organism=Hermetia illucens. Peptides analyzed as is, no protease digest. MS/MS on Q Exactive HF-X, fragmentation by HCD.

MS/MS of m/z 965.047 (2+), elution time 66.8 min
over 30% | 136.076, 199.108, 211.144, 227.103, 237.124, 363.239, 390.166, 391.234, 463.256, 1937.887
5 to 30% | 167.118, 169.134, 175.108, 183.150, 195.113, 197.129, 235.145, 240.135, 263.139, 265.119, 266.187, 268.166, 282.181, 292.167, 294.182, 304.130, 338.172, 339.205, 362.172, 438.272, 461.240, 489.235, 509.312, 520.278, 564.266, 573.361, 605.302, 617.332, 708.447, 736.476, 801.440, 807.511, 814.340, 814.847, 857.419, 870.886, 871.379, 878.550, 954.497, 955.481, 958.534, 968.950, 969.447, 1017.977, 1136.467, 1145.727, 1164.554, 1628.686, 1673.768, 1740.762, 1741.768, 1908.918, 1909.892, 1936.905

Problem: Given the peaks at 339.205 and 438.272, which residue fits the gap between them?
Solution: The spacing comes out at 99.067. That corresponds to valine (V), residue mass 99.068.

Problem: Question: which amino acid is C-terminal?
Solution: Tyrosine, symbol Y.

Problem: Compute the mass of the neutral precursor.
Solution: From (m/z − 1.00728) × 2 we get 1928.079 Da.

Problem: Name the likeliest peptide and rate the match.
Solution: AAPVVAKAVAPVAYSAPLAY, probability 99%

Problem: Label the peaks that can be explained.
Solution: immonium Y = 136.076; b3 = 240.135; b4 = 339.205; b5 = 438.272; y4 = 463.256; b6 = 509.312; b13++ = 573.361; b8 = 708.447; b9 = 807.511; b10 = 878.550; y9 = 954.497; b13 = 1145.727

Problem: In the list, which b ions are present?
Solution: b3, b4, b5, b6, b8, b9, b10 and b13.

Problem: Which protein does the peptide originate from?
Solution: Cuticle protein (HERILL_LOCUS7065, A0A7R8YT47), residues 149 to 168; the same sequence is also encoded elsewhere (other genes: 1).

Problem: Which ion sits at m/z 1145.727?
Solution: Peak m/z 1145.727 -> b13: the first 13 residues (AAPVVAKAVAPVA), charge 1+.

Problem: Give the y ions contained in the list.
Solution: y4 and y9.